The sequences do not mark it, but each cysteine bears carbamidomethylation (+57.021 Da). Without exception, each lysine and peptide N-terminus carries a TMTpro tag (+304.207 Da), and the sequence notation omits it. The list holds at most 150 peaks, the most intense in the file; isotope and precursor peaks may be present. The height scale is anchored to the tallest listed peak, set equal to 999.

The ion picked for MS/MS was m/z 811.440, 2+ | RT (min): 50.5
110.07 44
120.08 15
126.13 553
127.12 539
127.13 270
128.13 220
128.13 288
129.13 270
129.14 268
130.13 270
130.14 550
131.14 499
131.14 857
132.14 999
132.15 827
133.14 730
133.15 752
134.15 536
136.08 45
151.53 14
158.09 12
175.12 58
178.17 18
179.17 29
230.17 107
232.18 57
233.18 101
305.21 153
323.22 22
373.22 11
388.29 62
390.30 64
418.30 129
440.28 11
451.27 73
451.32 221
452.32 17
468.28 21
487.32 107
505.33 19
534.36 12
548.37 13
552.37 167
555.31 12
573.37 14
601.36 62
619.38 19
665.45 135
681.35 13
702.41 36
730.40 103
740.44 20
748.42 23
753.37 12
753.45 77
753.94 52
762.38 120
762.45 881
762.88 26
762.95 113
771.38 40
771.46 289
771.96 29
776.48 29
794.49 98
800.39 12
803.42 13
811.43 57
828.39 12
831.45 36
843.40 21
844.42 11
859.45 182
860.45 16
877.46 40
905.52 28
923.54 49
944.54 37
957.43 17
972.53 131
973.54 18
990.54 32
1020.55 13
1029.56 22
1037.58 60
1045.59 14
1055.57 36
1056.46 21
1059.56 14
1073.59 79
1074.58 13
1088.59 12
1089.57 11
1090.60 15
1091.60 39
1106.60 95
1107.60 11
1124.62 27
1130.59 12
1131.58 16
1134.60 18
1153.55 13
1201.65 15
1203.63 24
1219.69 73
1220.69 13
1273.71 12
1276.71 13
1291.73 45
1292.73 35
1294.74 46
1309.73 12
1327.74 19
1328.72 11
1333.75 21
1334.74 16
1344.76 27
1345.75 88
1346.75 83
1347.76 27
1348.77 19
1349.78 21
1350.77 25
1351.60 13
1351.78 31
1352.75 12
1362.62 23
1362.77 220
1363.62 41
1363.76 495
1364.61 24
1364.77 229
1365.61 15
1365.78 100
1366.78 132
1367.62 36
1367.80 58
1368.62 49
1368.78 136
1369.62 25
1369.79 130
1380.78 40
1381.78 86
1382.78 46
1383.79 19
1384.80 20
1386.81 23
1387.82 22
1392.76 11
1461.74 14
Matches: {"RAS(+79.97)EEITK": 0.70, "another sequence or form": 0.30}
Neutral mass: 1620.865 Da
Annotated peaks:
451.32: y1 +K
552.37: y2 +T
665.45: y3 +I
794.49: y4 +E
923.54: y5 +E
828.39: b4
957.43: b5 +E
534.36: y2-H2O
776.48: y4-H2O
905.52: y5-H2O
1073.59: b7-H3PO4
1153.55: b7-H2O
762.45: parent-H3PO4^2
305.21: intact tag
126.13: reporter ion
127.12: reporter ion
127.13: reporter ion
128.13: reporter ion
128.13: reporter ion
129.13: reporter ion
129.14: reporter ion
130.13: reporter ion
130.14: reporter ion
131.14: reporter ion
131.14: reporter ion
132.14: reporter ion
132.15: reporter ion
133.14: reporter ion
133.15: reporter ion
134.15: reporter ion
452.32: y1 isotope
762.95: parent-H3PO4^2 isotope

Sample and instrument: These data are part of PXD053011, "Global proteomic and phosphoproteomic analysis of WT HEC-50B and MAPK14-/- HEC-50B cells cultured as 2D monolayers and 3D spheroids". Sample: Homo sapiens. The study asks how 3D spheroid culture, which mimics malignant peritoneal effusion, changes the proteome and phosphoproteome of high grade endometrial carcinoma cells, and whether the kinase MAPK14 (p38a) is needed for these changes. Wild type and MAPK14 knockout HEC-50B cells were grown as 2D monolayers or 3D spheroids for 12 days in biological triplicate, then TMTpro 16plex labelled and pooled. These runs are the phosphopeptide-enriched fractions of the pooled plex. The protease here was trypsin. Spectra were recorded on Orbitrap Exploris 480 using HCD fragmentation.